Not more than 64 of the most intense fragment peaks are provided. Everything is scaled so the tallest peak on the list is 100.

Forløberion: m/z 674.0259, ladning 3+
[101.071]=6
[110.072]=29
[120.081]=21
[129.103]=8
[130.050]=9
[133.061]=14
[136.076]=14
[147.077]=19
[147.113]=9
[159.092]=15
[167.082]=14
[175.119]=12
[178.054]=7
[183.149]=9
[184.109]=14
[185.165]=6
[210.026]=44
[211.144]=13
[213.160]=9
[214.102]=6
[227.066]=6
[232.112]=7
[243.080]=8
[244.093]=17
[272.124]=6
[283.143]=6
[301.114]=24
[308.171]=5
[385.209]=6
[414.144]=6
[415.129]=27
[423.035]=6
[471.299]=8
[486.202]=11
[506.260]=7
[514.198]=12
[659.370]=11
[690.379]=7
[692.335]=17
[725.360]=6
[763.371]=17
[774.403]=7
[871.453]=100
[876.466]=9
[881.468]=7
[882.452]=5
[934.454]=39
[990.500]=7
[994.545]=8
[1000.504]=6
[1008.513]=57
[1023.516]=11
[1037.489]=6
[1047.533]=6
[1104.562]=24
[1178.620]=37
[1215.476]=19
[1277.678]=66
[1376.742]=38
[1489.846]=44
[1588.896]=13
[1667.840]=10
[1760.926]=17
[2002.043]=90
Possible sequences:
- QMGDVLVVGIHPDEEIIR - 99%
Chemical formula: C88H146N24O28S
Theoretical neutral mass: 2019.0459 Da
Cleavages seen: 11 of 17
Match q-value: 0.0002
Protein: ethanolamine-phosphate cytidylyltransferase (ACA1_295260, L8HM00)
Taxon: Acanthamoeba castellanii
Explained peaks:
a1 101.071
immonium H 110.072
y1 175.119
internal-VL-CO 185.165
internal-VL 213.160
a2 232.112
b2-NH3 243.080
internal-GDV 272.124
internal-GIH 308.171
internal-GDVL 385.209
b4-H2O 414.144
b4-NH3 415.129
b5-NH3 514.198
y5 659.370
b7-H2O 725.360
y6 774.403
y7 871.453
b9-H2O 881.468
b9-NH3 882.452
y8-H2O 990.500
b10-H2O 994.545
y8 1008.513
y9-NH3 1104.562
y10 1178.620
y11 1277.678
y12 1376.742
y13 1489.846
y14 1588.896
y16 1760.926

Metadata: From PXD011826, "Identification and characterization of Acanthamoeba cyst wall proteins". The sample is from Acanthamoeba castellanii str. Neff. Digestion of the proteins employed trypsin.